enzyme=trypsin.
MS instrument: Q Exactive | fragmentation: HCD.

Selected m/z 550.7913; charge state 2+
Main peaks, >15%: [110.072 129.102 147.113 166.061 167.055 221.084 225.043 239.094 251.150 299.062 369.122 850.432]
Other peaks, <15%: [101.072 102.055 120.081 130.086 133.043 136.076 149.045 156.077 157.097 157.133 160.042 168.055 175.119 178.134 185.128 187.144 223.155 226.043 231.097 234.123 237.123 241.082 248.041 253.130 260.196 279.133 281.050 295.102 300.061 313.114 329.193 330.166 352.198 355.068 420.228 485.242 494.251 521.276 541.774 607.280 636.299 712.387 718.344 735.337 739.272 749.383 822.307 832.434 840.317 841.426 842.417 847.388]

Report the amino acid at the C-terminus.
Lysine [K].

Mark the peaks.
y1: 147.113
y2: 260.196
y3: 420.228
y4: 521.276
y5: 636.299
y6: 749.383
y7: 850.432
y8++: 494.251
b2: 251.150
b3: 352.198
y1-H2O: 129.102
y1-NH3: 130.086
y8-H2O++: 485.242
a2: 223.155
internal TLD: 330.166
Imm-H: 110.072
Imm-C(cam): 133.043

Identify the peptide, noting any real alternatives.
{"LHTLDTC[+57.0215]LK": "99%"}

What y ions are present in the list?
y1, y2, y3, y4, y5, y6, y7 and y8.

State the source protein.
FAST kinase domain-containing protein 2, mitochondrial (FASTKD2, Q9NYY8), residues 540 to 548.

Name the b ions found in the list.
b2 and b3.

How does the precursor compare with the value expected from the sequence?
Calculation gives m/z 550.7921, hence an error of -1.4 ppm.